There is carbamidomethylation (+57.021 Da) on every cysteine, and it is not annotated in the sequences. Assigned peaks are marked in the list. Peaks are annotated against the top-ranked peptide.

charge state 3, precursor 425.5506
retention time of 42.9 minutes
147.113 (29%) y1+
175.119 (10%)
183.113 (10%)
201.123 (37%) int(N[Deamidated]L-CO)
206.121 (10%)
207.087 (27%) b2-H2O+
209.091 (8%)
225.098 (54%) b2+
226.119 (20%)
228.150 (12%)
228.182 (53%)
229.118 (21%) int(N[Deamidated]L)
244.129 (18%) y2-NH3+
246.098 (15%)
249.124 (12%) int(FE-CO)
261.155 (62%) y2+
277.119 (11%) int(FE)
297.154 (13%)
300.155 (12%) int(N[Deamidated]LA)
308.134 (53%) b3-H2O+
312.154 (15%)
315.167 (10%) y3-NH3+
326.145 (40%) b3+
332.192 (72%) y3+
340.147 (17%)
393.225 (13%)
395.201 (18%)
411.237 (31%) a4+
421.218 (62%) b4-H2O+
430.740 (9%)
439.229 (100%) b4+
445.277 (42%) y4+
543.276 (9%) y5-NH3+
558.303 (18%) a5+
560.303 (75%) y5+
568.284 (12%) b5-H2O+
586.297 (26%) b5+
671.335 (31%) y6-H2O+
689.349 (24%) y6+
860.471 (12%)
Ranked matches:
* HSTIFEN[Deamidated]LANK (confident)
Modified residues: deamidation on N7
Elemental formula: C56H87N15O19
Calculated monoisotopic mass: 1273.6303 Da
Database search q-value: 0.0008

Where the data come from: Material from Homo sapiens was analysed. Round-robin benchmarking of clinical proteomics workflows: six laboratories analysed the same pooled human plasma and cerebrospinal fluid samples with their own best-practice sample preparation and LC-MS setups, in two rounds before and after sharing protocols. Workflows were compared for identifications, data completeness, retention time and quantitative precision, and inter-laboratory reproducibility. Proteolytic enzyme: trypsin. Fragmented by HCD.